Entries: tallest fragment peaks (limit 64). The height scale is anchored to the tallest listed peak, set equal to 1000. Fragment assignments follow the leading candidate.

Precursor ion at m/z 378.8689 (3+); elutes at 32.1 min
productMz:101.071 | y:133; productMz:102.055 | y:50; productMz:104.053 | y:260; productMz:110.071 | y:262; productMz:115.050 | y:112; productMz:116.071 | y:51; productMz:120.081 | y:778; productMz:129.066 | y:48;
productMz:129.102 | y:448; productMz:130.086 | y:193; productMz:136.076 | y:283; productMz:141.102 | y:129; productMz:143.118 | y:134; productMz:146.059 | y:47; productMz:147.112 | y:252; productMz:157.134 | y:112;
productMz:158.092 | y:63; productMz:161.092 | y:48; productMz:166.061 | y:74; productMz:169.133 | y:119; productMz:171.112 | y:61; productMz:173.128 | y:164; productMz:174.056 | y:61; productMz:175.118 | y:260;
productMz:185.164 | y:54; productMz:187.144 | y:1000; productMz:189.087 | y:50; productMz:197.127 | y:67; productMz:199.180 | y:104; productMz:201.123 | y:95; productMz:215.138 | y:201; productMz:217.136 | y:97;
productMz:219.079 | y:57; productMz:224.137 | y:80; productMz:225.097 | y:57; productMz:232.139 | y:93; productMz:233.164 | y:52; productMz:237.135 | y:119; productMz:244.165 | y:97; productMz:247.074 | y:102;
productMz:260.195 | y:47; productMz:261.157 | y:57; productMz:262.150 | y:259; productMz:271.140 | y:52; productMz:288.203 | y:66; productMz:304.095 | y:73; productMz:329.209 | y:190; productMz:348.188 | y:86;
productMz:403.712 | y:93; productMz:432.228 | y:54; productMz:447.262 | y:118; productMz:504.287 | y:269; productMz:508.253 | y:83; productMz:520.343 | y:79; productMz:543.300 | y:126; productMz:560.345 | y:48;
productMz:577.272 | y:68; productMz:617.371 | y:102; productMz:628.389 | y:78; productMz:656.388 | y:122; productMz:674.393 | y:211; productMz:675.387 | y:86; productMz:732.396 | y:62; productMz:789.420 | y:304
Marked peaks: 175.12 [y1 +R] | 262.15 [y2 +S] | 504.29 [y3 +K[GG]] | 617.37 [y4 +L] | 674.39 [y5 +G] | 789.42 [y6 +D] | 215.14 [b2 +TL] | 158.09 [y1-NH3] | 656.39 [y5-H2O] | 197.13 [b2-H2O] | 187.14 [a2] | 304.10 [int. MDG] | 104.05 [immonium M]
Suggested sequence: TLMDGLK[GG]SR
Certainty: secure
Lower-ranked matches: none close
Molecular formula: C46H83N15O16S; Calculated mass: 1133.5863 Da; Share of listed intensity explained: 35%; Backbone bonds with an ion: 7 of 8; Specificity: one end was not made by the enzyme; Residues whose order the peaks leave open: T1-L2

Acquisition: Sample species: Arabidopsis thaliana. Urea lysis, filter-aided trypsin digestion, K-ε-GG immunoaffinity enrichment of ubiquitinated peptides, label-free; EASY-nLC 1200 C18 115 min gradient, Q Exactive Plus, data-dependent TOP15. Recorded for this sample: material: seedling; treatment: dexamethasone (DEX); dose: 10 uM; time: 6 h; medium: Murashige and Skoog medium; extract: ubiquitin remnant (K-ε-GG) peptide immunoprecipitation. Digestion was done with trypsin. The peptide ions were fragmented by HCD; the mass spectrometer was Q Exactive Plus.